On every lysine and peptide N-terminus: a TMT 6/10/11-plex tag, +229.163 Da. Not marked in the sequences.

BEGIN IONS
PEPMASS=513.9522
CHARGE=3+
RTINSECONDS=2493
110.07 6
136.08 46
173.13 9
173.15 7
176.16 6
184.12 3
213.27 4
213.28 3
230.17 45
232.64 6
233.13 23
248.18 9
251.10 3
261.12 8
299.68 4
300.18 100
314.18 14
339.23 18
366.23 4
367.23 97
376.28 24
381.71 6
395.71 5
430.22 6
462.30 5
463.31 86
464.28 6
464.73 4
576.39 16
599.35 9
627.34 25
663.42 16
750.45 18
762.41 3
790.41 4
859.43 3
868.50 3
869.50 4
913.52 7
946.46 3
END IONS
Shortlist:
  HPYYSSISK | high, 99%
Modified residues: only the fixed ones
Elemental formula: C66[13C]8H112N14[15N]2O19
Calculated monoisotopic mass: 1538.8499 Da
Precursor mass error: -9.8 ppm
Cleavages seen: 8 of 8
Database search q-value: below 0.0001
Source protein: Phosphoglycerate mutase (PGAM2, A0A9L0TKB5)
Species: Equus caballus
Annotated peaks: 110.07 (imm. H); 136.08 (imm. Y); 184.12 (b1^2); 230.17 (whole tag); 232.64 (b2^2); 233.13 (PY-CO internal); 251.10 (YS internal); 261.12 (PY internal); 314.18 (b3^2); 339.23 (a1); 367.23 (b1); 376.28 (y1); 395.71 (b4^2); 430.22 (b5-H2O^2); 463.31 (y2); 464.28 (b2); 576.39 (y3); 599.35 (a3); 627.34 (b3); 663.42 (y4); 750.45 (y5); 762.41 (a4); 790.41 (b4); 859.43 (b5-H2O); 913.52 (y6); 946.46 (b6-H2O)

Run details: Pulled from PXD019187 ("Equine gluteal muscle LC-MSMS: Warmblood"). The sample analysed here came from Equus caballus. Experimental condition: strain: Warmblood; material: gluteus medius muscle; mixed groups: myofibrillar myopathy and control horses in one TMT10 set; extract: RIPA buffer protein extract, tryptic peptides. Proteolysis was carried out with trypsin. MS used: Q Exactive HF.